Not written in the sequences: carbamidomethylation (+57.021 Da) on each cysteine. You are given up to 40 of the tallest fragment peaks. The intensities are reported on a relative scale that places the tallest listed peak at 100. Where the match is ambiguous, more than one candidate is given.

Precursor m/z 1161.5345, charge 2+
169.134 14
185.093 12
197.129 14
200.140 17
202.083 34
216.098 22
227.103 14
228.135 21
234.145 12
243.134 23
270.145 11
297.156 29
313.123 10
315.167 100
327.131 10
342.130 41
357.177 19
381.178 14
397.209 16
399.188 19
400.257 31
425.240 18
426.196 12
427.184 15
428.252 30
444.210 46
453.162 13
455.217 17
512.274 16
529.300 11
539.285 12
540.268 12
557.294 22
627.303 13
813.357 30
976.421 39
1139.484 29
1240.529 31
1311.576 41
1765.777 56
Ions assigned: 234.145 [y(2) +SK] | 397.209 [y(3) +Y] | 813.357 [y(6) +CQQ] | 976.421 [y(7) +Y] | 1139.484 [y(8) +Y] | 1240.529 [y(9) +T] | 1311.576 [y(10) +A] | 1765.777 [y(14)] | 315.167 [b(3) +ISN] | 428.252 [b(4) +L] | 557.294 [b(5) +E] | 297.156 [b(3)-H2O] | 539.285 [b(5)-H2O] | 540.268 [b(5)-NH3] | 400.257 [a(4)] | 529.300 [a(5)] | 200.140 [internal NL-CO] | 202.083 [internal SN] | 227.103 [internal EP] | 228.135 [internal NL] | 243.134 [internal LE] | 342.130 [internal PED] | 357.177 [internal NLE] | 444.210 [internal SNLE] | 455.217 [internal PEDI] | 627.303 [internal PEDIAT]
ID: ISNLEPEDIATYYCQQYSK
Reliability: 99%
Modifications: only the fixed ones
Chemical formula: C102H152N24O36S
Precursor error: +1.0 ppm
Share of listed intensity explained: 79%
Bonds covered: 10 of 18
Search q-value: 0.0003
Observed mass: 2321.054 Da
Specificity: one end was not made by the enzyme

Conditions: Enzyme used for proteolysis: trypsin. The mass spectrometer used was Q Exactive HF, with HCD as the fragmentation method.